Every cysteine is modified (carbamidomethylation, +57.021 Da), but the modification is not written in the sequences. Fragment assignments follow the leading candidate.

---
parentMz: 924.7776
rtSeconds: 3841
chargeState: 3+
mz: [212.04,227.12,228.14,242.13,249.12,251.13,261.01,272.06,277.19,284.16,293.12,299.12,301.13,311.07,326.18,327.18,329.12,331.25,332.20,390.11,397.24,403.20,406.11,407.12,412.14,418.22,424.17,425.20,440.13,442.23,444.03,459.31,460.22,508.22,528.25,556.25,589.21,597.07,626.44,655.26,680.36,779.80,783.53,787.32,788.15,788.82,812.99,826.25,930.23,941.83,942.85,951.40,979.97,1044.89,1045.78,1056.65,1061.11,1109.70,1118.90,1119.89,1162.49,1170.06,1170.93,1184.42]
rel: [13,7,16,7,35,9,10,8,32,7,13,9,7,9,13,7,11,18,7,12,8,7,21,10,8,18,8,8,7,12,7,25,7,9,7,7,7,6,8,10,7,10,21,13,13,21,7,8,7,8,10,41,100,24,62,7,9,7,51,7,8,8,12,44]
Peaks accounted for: 331.25: y2 +RR | 459.31: y4 +GA | 788.82: y15^2 | 979.97: y19^2 | 1044.89: y20^2 +M | 1118.90: y21^2 +F | 1184.42: y22^2 +M | 277.19: b2 +LY | 406.11: b3 +E | 442.23: y4-17 | 556.25: y5-18 | 1109.70: y21-18^2 | 249.12: a2 | 787.32: a6 | 951.40: y18^2 or b8-18 | 460.22: y4 M+1
Assignment: LYEMFMGPLDASIAWSESGLDGARR - high, 90%
Formula: C122H186N32O38S2 | Monoisotopic mass: 2771.3047 Da | Error: +2.3 ppm | Bonds covered: 8 of 24 | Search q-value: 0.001 | From protein: Leucine--tRNA ligase (leuS, P36430) | Residues the ladder does not order: L1-Y2, G7-D10, A11-D21, G22-A23

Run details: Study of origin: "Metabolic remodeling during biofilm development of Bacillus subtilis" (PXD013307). The specimen is from Bacillus subtilis subsp. subtilis NCIB 3610 = ATCC 6051 = DSM 10. Enzyme: trypsin. Peptides were fragmented with HCD. Fragment tolerance: 0.5 m/z.